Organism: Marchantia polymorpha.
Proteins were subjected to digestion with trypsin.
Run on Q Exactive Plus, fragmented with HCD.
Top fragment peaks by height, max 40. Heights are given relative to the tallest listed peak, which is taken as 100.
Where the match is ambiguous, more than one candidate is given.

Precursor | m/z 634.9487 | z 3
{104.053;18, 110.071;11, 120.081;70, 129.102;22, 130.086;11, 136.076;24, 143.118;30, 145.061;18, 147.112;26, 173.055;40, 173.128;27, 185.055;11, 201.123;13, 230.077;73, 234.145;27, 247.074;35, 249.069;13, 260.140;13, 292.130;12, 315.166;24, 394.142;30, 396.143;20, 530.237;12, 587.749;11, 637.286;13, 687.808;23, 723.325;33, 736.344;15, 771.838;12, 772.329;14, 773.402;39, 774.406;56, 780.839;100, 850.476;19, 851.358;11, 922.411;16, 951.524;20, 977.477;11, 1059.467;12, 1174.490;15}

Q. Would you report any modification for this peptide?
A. Affirmative: deamidation on N12.

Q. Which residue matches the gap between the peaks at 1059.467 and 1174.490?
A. They sit 115.023 apart, and that matches aspartate (D) (residue mass 115.027).

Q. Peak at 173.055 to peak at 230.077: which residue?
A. Measured gap 57.022 versus residue mass 57.021: a match to glycine (G).

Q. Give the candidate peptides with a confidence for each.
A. DGGIDATVDHAN(deam)GWMQSK
How sure: very high

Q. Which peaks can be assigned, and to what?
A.
m/z 780.839: y14(2+)
m/z 230.077: b3
m/z 173.055: b2
m/z 723.325: y13(2+)
m/z 234.145: y2
m/z 173.128: internal TV-CO
m/z 147.112: y1
m/z 687.808: y12(2+)
m/z 129.102: y1-H2O
m/z 104.053: immonium M
m/z 145.061: a2
m/z 922.411: y8
m/z 1174.490: y10
m/z 736.344: y6
m/z 772.329: y14-NH3(2+)
m/z 637.286: y11(2+)
m/z 201.123: internal TV
m/z 530.237: y9(2+)
m/z 1059.467: y9
m/z 771.838: y14-H2O(2+)
m/z 110.071: immonium H
m/z 130.086: y1-NH3
m/z 587.749: y10(2+)

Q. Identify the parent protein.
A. PCI domain-containing protein (AXG93_4170s1120, A0A176VMY3), residues 820 to 837.

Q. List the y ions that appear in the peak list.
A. y1, y2, y6, y8, y9, y10, y11, y12, y13 and y14.

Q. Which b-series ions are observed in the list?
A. b2 and b3.

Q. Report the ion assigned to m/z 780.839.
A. The ion at m/z 780.839 is y14(2+), corresponding to the last 14 residues (DATVDHANGWMQSK), charge 2+.